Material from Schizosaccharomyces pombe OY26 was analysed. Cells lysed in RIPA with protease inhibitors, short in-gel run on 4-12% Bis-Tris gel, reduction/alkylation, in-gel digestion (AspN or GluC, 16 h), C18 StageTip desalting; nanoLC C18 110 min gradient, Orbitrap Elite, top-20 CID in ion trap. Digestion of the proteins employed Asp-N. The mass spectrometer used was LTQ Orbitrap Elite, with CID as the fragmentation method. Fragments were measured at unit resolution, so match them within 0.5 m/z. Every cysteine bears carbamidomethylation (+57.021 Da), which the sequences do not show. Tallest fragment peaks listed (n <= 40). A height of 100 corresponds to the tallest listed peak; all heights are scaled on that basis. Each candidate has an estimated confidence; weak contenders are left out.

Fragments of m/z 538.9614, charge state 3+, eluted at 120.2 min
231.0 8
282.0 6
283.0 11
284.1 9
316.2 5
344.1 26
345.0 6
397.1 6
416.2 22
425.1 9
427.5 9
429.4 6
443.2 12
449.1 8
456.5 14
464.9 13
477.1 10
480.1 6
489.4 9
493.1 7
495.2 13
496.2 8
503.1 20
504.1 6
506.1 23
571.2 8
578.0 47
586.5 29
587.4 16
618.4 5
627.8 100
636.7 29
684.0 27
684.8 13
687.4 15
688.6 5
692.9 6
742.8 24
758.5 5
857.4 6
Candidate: DDIVDSVLATGIQRL (prob. 99%)
Modifications: none; Calculated mass: 1613.8625 Da; Precursor error: -0.0 ppm; Backbone bonds with an ion: 8 of 14; Protein: Endocytosis protein end4 (end4, Q9P6L5); Protein's organism: Schizosaccharomyces pombe; Measured neutral mass: 1613.862 Da; Order not fixed by the main ion series: D5-L8, G11-I12, Q13-R14
Labelled peaks:
- y3, 416.2
- y5, 586.5
- y6, 687.4
- y7, 758.5
- y12^2+, 636.7
- y13^2+, 692.9
- b2, 231.0
- b3, 344.1
- b4, 443.2
- b8, 857.4
- b8^2+, 429.4
- b9^2+, 464.9
- b14^2+, 742.8
- y11-18^2+, 578.0
- y13-18^2+, 684.0
- b4-18, 425.1
- a3, 316.2
- y12-18^2+ or y12-17^2+, 627.8
- y6 13C, 688.6